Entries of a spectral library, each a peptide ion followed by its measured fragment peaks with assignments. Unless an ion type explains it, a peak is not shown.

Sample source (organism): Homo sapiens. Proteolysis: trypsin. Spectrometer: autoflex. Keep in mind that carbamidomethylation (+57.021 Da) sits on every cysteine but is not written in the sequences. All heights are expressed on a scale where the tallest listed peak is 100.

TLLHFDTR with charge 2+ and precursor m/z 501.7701
[187.142, 19] [a2+]
[276.167, 67] [y2+]
[338.163, 11] [y5++]
[400.163, 33] [internal-HFD]
[465.281, 6] [b4+]
[513.241, 8] [internal-LHFD]
[538.261, 76] [y4+]
[658.290, 31] [y5-NH3+]
[675.319, 100] [y5+]
[788.401, 80] [y6+]
Confidence: confident, 99%

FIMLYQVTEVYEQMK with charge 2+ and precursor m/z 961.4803
[233.165, 42] [a2+]
[261.154, 23] [b2+]
[392.197, 76] [b3+]
[421.166, 15] [internal-YEQ]
[535.253, 42] [y4+]
[536.248, 29] [internal-MLYQ]
[555.256, 26] [y9-NH3++]
[698.317, 31] [y5+]
[796.402, 26] [b6+]
[797.374, 31] [y6+]
[895.467, 24] [b7+]
[926.421, 24] [y7+]
[1027.471, 97] [y8+]
[1028.478, 100] [y8+ 13C]
[1126.539, 73] [y9+]
[1237.581, 26] [y10-NH3+]
[1254.596, 55] [y10+]
[1417.660, 24] [y11+]
Confidence: confident, 99%

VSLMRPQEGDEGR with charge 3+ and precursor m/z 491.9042
[401.229, 4] [internal-LMR]
[476.204, 3] [y4+]
[522.252, 9] [y9++]
[533.226, 5] [y5+]
[587.765, 23] [y10++]
[621.782, 3] [b11++]
[644.307, 29] [y11++]
[644.810, 36] [y11++ 13C]
[662.269, 7] [y6+]
[679.310, 4] [y12-NH3++]
[687.822, 100] [y12++]
[773.295, 3] [y7-NH3+]
[790.324, 4] [y7+]
[869.352, 3] [y8-H2O+]
[887.387, 17] [y8+]
Confidence: confident, 99%

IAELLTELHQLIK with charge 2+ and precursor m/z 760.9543
[185.131, 6] [b2+]
[314.169, 20] [b3+]
[427.252, 32] [b4+]
[540.338, 17] [b5+]
[604.368, 10] [y10++]
[638.391, 9] [y5+]
[668.890, 7] [y11++]
[704.419, 8] [y12++]
[751.487, 18] [y6+]
[752.431, 14] [precursor-NH3++]
[880.528, 19] [y7+]
[981.568, 100] [y8+]
[1094.658, 12] [y9+]
[1207.744, 7] [y10+]
[1261.736, 7] [b11+]
[1336.784, 7] [y11+]
Confidence: confident, 99%